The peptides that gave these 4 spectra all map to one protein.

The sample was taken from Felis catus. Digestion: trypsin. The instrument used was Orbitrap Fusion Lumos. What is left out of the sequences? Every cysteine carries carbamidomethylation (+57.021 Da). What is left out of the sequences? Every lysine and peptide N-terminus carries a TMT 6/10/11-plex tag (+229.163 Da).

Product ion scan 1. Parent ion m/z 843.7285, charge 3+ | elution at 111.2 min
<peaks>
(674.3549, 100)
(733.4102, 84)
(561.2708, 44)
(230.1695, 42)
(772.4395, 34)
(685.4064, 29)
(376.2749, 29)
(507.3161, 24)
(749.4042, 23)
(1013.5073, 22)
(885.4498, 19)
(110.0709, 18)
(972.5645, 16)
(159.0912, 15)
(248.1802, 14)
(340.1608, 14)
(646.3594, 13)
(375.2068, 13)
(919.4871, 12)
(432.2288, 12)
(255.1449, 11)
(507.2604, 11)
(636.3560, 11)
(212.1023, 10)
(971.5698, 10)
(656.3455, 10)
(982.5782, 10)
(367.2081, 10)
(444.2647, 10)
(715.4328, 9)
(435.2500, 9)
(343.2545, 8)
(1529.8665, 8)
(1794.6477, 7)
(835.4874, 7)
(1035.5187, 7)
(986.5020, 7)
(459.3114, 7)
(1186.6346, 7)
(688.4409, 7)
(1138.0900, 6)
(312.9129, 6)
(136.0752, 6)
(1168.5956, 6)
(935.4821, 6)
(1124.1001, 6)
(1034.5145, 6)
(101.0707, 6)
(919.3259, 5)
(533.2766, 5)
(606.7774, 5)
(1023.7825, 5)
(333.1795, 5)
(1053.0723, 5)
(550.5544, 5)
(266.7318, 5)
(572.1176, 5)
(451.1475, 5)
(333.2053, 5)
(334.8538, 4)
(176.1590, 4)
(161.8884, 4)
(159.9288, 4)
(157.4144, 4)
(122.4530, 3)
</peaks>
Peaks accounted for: [(376.2749, "y1"), (507.3161, "y2"), (636.3560, "y3"), (733.4102, "y4"), (367.2081, "y4^2"), (919.4871, "y5"), (1034.5145, "y6"), (432.2288, "b2"), (561.2708, "b3"), (674.3549, "b4"), (885.4498, "b6"), (1013.5073, "b7"), (656.3455, "b4-H2O"), (533.2766, "a3"), (646.3594, "a4"), (212.1023, "internal PN"), (340.1608, "internal PNQ"), (451.1475, "internal SM(ox)TD"), (101.0707, "imm. Q"), (159.0912, "imm. W"), (230.1695, "intact tag"), (1035.5187, "y6 isotope")]
Peptide matches:
1) SDELPNQM(ox)SM(ox)TDWPEMK (99%)

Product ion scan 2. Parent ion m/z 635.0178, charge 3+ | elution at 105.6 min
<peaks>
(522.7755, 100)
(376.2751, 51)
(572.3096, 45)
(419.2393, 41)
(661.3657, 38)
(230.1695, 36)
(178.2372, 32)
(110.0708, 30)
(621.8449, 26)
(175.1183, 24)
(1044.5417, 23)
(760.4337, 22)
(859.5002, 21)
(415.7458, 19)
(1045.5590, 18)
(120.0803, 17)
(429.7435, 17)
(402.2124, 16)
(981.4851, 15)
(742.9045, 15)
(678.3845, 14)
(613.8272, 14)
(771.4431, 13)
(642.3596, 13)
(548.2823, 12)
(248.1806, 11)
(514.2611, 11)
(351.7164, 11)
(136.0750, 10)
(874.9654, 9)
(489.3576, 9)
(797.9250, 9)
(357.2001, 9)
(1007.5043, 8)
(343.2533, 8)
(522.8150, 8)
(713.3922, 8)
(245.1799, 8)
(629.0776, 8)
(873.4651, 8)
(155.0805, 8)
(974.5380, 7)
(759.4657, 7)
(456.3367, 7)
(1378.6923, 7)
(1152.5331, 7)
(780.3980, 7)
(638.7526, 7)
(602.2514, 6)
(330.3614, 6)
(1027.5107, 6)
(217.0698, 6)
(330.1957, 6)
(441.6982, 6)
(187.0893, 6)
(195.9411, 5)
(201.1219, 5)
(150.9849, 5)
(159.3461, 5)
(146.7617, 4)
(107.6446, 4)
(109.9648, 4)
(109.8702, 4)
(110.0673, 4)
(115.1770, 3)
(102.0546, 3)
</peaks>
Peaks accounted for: [(175.1183, "y1"), (419.2393, "y3"), (548.2823, "y4"), (661.3657, "y5"), (760.4337, "y6"), (859.5002, "y7"), (974.5380, "y8"), (1045.5590, "y9"), (330.1957, "b3^2"), (429.7435, "b5^2"), (1044.5417, "b7"), (522.7755, "b7^2"), (572.3096, "b8^2"), (621.8449, "b9^2"), (678.3845, "b10^2"), (742.9045, "b11^2"), (402.2124, "y3-NH3"), (613.8272, "y11-H2O^2"), (642.3596, "b3-NH3"), (713.3922, "b4-NH3"), (357.2001, "b4-NH3^2"), (1027.5107, "b7-NH3"), (514.2611, "b7-NH3^2"), (102.0546, "imm. E"), (120.0803, "imm. F"), (230.1695, "intact tag")]
Peptide matches:
1) RLCAQADVVLEPFR (99%)

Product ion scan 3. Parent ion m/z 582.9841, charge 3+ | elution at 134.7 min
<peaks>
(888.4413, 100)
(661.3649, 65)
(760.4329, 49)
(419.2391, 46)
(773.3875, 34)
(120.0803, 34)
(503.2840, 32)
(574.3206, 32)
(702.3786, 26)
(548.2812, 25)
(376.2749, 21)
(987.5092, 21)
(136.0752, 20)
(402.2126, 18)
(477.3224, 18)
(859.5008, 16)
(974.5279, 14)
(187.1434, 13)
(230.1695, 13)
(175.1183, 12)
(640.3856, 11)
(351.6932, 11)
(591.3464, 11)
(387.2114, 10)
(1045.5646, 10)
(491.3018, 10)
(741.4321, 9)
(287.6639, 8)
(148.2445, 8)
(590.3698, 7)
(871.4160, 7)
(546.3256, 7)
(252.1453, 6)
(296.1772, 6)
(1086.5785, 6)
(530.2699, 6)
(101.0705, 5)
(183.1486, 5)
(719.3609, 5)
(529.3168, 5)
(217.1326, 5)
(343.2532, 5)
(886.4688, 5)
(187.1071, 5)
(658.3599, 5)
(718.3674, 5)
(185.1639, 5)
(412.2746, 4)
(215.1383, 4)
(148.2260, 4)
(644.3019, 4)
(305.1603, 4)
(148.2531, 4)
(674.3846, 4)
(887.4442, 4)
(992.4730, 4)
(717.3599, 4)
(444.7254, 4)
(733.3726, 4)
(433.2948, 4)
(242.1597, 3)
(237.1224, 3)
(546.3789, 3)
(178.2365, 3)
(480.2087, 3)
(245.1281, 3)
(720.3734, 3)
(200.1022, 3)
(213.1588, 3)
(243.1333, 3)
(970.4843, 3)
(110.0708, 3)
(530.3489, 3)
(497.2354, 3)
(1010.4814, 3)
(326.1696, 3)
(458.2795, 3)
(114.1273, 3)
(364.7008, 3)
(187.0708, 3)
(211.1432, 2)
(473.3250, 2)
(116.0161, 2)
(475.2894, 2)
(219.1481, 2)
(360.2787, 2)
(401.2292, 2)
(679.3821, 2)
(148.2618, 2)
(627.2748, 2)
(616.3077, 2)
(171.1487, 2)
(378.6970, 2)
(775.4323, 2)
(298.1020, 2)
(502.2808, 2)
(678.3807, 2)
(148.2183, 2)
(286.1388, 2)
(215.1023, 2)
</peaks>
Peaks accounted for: [(175.1183, "y1"), (419.2391, "y3"), (548.2812, "y4"), (661.3649, "y5"), (760.4329, "y6"), (859.5008, "y7"), (974.5279, "y8"), (1045.5646, "y9"), (343.2532, "b1"), (503.2840, "b2"), (574.3206, "b3"), (702.3786, "b4"), (888.4413, "b6"), (987.5092, "b7"), (1086.5785, "b8"), (305.1603, "y2-NH3"), (401.2292, "y3-H2O"), (402.2126, "y3-NH3"), (530.2699, "y4-H2O"), (871.4160, "b6-NH3"), (970.4843, "b7-NH3"), (475.2894, "a2"), (546.3256, "a3"), (674.3846, "a4"), (185.1639, "internal VL-CO"), (187.0708, "internal AD"), (187.1071, "internal DV-CO"), (200.1022, "internal AQ"), (213.1588, "internal VL"), (215.1023, "internal DV"), (215.1383, "internal LE-CO"), (217.1326, "internal PF-CO"), (243.1333, "internal LE"), (245.1281, "internal PF"), (286.1388, "internal ADV"), (101.0705, "imm. Q"), (120.0803, "imm. F"), (230.1695, "intact tag")]
Peptide matches:
1) LCAQADVVLEPFR (99%)

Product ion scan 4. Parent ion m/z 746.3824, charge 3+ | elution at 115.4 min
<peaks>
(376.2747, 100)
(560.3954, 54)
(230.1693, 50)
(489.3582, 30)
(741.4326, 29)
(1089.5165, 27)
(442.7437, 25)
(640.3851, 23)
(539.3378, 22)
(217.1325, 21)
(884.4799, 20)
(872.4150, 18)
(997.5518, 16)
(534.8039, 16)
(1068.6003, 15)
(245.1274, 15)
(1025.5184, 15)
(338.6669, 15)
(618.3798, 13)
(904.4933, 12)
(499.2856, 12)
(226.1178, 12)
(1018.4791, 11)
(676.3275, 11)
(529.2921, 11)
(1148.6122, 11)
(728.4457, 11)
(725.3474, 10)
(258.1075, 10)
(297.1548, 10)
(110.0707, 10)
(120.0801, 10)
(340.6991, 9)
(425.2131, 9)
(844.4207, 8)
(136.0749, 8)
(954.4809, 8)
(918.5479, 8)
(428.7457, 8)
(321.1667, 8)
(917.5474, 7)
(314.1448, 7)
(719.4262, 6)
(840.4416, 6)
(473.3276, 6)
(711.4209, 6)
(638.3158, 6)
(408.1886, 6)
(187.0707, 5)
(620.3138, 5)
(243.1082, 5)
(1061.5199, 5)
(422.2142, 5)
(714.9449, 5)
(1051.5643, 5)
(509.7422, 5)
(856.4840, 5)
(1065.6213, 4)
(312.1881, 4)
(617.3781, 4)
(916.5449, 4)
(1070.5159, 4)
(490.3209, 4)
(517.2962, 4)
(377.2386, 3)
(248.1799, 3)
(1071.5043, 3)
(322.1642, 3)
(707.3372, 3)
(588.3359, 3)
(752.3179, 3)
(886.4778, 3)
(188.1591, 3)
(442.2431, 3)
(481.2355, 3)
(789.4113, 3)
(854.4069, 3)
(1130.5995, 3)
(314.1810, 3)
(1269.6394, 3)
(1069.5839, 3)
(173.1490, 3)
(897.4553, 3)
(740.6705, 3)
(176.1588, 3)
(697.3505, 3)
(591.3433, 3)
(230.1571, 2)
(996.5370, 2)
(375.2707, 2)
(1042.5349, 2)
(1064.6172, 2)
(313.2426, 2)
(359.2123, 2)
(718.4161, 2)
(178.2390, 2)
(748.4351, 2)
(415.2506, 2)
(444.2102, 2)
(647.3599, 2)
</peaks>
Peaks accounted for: [(376.2747, "y1"), (539.3378, "y2"), (640.3851, "y3"), (741.4326, "y4"), (904.4933, "y5"), (1051.5643, "y6"), (1148.6122, "y7"), (415.2506, "b2"), (529.2921, "b3"), (676.3275, "b4"), (789.4113, "b5"), (1018.4791, "b8"), (1089.5165, "b9"), (886.4778, "y5-H2O"), (1130.5995, "y7-H2O"), (840.4416, "b6-CH4SO"), (897.4553, "b7-CH4SO"), (954.4809, "b8-CH4SO"), (1025.5184, "b9-CH4SO"), (1071.5043, "b9-H2O"), (1269.6394, "b11-CH4SO"), (1061.5199, "a9"), (226.1178, "internal GAP"), (408.1886, "internal PFY"), (120.0801, "imm. F"), (136.0749, "imm. Y"), (230.1693, "intact tag")]
Peptide matches:
1) GQNM(ox)LDGGAPFYTTYK (99%)

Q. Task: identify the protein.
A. Alpha-methylacyl-CoA racemase (SLC45A2, A0ABI7Y157).

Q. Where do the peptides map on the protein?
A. RLCAQADVVLEPFR (68-81), LCAQADVVLEPFR (69-81), GQNMLDGGAPFYTTYK (209-224), SDELPNQMSMTDWPEMK (252-268).

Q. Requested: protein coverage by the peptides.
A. 13% coverage, from 47 of 362 residues.